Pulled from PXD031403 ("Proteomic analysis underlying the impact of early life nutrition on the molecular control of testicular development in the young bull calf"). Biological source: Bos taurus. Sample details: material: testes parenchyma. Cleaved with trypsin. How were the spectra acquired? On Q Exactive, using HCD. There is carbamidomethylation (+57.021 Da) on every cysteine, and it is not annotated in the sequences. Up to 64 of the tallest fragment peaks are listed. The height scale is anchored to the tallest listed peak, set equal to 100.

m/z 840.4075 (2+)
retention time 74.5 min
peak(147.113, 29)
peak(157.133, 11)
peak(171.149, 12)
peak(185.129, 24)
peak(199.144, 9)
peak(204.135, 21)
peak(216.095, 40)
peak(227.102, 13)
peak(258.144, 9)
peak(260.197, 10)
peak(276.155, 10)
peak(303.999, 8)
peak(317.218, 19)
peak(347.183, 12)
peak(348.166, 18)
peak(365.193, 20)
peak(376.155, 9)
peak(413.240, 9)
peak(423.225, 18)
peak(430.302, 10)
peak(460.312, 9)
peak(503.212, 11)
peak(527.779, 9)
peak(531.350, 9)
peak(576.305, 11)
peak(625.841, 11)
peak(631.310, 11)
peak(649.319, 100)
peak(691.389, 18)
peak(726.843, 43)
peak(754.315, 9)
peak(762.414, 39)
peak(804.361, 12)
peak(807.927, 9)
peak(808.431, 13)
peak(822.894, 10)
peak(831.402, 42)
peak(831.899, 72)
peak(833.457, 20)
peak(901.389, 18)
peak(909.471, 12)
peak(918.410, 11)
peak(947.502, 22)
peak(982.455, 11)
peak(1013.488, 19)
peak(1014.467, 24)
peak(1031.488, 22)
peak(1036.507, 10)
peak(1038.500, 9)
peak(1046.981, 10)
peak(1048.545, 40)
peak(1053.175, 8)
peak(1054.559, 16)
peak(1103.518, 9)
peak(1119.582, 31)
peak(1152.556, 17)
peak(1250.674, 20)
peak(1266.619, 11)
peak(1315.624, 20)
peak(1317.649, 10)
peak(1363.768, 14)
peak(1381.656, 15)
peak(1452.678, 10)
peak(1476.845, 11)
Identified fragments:
mz,ion
147.113,y1 +K
276.155,y2 +E
423.225,y3 +F
649.319,y5 +PE
909.471,y7 +FI
1152.556,y9 +NE
1315.624,y10 +Y
1452.678,y11 +H
726.843,y11++
365.193,b3 +QVH
918.410,b7
1031.488,b8 +I
258.144,y2-H2O
631.310,y5-H2O
347.183,b3-H2O
348.166,b3-NH3
754.315,b6-NH3
901.389,b7-NH3
1013.488,b8-H2O
1014.467,b8-NH3
831.402,p-H2O++
831.899,p-NH3++
227.102,int. PE
503.212,int. PEFE
Ranking:
  QVHYNEFIPEFEK: 0.99
Mods: none; Precursor mass error: +0.8 ppm; Backbone bonds with an ion: 9 of 12; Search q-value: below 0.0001; Taxon: Bos taurus; Order not shown by the fragments: Q1-V2, N5-E6, P9-E10
Looks chimeric with: LALDM[Oxidation]ATNAACASLLK, 2+, precursor 839.93. Ions: b2 185.129, y2 260.197, b4 413.240, y4 460.312, y5 531.350, y7 762.414, y8 833.457, y9 947.502, y10 1048.545, y11 1119.582, y12 1266.619